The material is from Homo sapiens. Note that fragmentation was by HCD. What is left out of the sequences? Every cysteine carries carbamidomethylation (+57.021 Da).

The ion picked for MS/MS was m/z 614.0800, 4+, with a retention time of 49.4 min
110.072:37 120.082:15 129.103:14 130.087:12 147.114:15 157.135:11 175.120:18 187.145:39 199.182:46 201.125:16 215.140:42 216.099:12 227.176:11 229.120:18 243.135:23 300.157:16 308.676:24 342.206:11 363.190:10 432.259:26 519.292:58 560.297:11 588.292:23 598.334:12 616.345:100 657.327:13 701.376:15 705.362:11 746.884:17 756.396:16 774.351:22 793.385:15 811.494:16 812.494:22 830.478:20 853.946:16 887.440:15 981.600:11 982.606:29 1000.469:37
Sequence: LAEHHITNLGWHTLTLPSSGLR (0.90)
Modifications: none
Elemental formula: C110H173N33O31
Calculated mass: 2452.2975 Da
Intensity explained: 55%
Bonds covered: 8 of 21
Order taken from the database: L1-H5, T7-H12, T13-L14, T15-L16, S19-L21
Annotation: 175.120: y1 | 432.259: y4 | 519.292: y5 | 616.345: y6 | 308.676: y6^2+ | 830.478: y8 | 588.292: b5 | 701.376: b6 | 705.362: b12^2+ | 598.334: y6-H2O | 746.884: b13-H2O^2+ | 853.946: b15-H2O^2+ | 157.135: a2 | 560.297: a5 | 187.145: internal IT-CO | 215.140: internal IT | 216.099: internal TN | 110.072: immonium H